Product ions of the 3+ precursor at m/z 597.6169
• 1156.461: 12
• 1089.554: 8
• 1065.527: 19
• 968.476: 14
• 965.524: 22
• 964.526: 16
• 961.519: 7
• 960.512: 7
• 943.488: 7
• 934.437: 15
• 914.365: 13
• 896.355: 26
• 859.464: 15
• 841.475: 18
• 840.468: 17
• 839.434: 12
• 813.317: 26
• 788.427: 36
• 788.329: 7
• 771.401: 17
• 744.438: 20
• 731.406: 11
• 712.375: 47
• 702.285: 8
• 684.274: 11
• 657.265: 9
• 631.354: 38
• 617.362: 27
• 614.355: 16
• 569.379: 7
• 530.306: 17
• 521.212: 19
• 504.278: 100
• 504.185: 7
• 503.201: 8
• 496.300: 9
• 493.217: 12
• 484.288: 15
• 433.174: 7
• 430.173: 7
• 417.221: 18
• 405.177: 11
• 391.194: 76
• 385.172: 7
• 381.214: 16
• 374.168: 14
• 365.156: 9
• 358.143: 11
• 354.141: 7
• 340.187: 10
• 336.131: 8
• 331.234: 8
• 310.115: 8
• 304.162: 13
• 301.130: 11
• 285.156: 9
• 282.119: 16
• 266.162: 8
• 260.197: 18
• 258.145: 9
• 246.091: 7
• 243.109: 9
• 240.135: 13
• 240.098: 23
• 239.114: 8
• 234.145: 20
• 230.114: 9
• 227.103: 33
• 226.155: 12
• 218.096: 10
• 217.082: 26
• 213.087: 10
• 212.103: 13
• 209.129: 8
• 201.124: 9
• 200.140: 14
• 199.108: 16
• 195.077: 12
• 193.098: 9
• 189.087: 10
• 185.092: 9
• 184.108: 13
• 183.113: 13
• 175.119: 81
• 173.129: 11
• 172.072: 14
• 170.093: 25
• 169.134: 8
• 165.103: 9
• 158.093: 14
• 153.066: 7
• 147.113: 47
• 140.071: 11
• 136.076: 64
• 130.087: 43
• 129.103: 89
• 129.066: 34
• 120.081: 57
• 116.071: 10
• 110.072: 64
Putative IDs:
  EQGSHYETAGNLLSER	0.99
Molecular formula: C74H115N23O29
Calculated monoisotopic mass: 1789.8231 Da
Backbone bonds with an ion: 10 of 15
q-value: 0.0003
Source protein: Microtubule-actin cross-linking factor 1, isoforms 1/2/3/4 (Macf1, Q9QXZ0)
Species: Mus musculus
Peak annotations:
- immonium H, 110.072
- immonium Y, 136.076
- y(1)-NH3, 158.093
- y(1), 175.119
- a(2), 230.114
- b(2)-H2O, 240.098
- int. AGN, 243.109
- int. GSH, 282.119
- int. GNL, 285.156
- y(2), 304.162
- y(3)-NH3, 374.168
- y(3), 391.194
- int. HYE, 430.173
- y(4), 504.278
- b(5)-H2O, 521.212
- y(5), 617.362
- b(6)-H2O, 684.274
- b(6), 702.285
- y(6), 731.406
- y(7)-NH3, 771.401
- y(7), 788.427
- b(7)-H2O, 813.317
- y(8), 859.464
- b(8)-H2O, 914.365
- y(9)-NH3, 943.488
- y(9), 960.512
- y(9) 13C, 961.519
- y(10), 1089.554
- b(11)-H2O, 1156.461

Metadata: Organism(s): Mus musculus. Conditions of this sample: strain: C57BL/6J; material: isolated lung alveolar type 2 cells; genotype: wild type (WT/CreERT). The peptides result from digestion with trypsin. Instrument: Q Exactive HF, HCD.